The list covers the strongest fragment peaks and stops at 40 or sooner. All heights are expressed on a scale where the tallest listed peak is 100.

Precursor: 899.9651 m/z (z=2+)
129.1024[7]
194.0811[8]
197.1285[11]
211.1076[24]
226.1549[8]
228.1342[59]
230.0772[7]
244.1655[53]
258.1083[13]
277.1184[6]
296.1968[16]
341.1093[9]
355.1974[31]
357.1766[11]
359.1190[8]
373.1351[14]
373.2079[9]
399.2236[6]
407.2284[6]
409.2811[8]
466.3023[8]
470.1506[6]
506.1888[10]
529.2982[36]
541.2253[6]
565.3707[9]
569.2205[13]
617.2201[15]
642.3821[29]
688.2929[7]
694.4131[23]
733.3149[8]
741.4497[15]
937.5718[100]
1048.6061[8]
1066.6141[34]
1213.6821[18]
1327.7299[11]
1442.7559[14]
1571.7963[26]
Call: VQEDNFEPVVLGVEPK
Posterior probability: 0.99
Other possibilities: nothing close
Mods: none | Chemical formula: C81H127N19O27 | Error: +0.4 ppm | Matched intensity: 90% | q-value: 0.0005 | Protein match: Intracellular protease 1 (Intracellular protease I) (COPRO5265_1175, B5Y9N6) | Species: Coprothermobacter proteolyticus | Precursor neutral mass: 1797.916 Da | Residues the ladder does not order: V1-Q2, P8-V9, G12-V13, P15-K16
Ion assignments:
mz,ion
244.1655,y2 +PK
373.2079,y3 +E
529.2982,y5 +GV
642.3821,y6 +L
741.4497,y7 +V
937.5718,y9 +PV
1066.6141,y10 +E
1213.6821,y11 +F
1327.7299,y12 +N
1442.7559,y13 +D
1571.7963,y14 +E
228.1342,b2 +VQ
357.1766,b3 +E
733.3149,b6 +DNF
129.1024,y1-18
226.1549,y2-18
355.1974,y3-18
1048.6061,y10-18
211.1076,b2-17
569.2205,b5-17
197.1285,internal-PV
230.0772,internal-DN
258.1083,internal-QE
277.1184,internal-FE
296.1968,internal-PVV
341.1093,internal-EDN-18
359.1190,internal-EDN
373.1351,internal-QED
399.2236,internal-LGVE
409.2811,internal-PVVL
466.3023,internal-PVVLG
506.1888,internal-EDNF
565.3707,internal-PVVLGV

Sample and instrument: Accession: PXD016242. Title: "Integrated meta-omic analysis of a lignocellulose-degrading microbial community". Conditions of this sample: organism: SEM1b microbial consortium (Ruminiclostridium thermocellum, Coprothermobacter proteolyticus, Methanothermobacter thermautotrophicus and others); material: cells from culture; medium: spruce cellulose medium; time: 13 h. Enzymatic digestion was performed using trypsin. Which instrument and fragmentation? Q Exactive and HCD.